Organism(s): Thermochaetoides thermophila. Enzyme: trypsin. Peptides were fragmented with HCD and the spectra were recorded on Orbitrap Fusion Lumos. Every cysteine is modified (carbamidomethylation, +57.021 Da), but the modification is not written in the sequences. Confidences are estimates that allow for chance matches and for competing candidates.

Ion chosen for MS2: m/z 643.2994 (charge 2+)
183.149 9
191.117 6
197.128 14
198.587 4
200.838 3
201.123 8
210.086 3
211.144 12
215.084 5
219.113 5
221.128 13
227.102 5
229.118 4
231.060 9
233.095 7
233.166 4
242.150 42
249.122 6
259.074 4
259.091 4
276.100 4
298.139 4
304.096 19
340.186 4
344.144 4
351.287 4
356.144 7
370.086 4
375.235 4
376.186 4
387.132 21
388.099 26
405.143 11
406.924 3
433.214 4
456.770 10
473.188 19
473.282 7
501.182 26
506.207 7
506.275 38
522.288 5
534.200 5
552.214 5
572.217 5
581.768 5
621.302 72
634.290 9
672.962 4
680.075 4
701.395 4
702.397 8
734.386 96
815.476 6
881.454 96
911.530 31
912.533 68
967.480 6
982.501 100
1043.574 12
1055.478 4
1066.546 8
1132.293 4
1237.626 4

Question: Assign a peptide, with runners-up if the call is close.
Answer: DGMTFLDMTVR
Chance of being right: 99%

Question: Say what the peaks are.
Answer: {"201.12": "int TV", "215.08": "int MT-H2O", "221.13": "int TF-CO", "229.12": "int LD", "233.10": "int MT", "249.12": "int TF", "276.10": "a3+", "304.10": "b3+", "375.24": "y3+", "376.19": "int FLD", "387.13": "b4-H2O+", "405.14": "b4+", "506.28": "y4+", "534.20": "b5-H2O+", "552.21": "b5+", "621.30": "y5+", "634.29": "prec-H2O++", "734.39": "y6+", "881.45": "y7+", "982.50": "y8+"}
Probable second peptide in the scan: AAVMPLLDLGQR [z=2] - b3+ 242.15, y4+ 473.28, y6+ 701.40, y8+ 911.53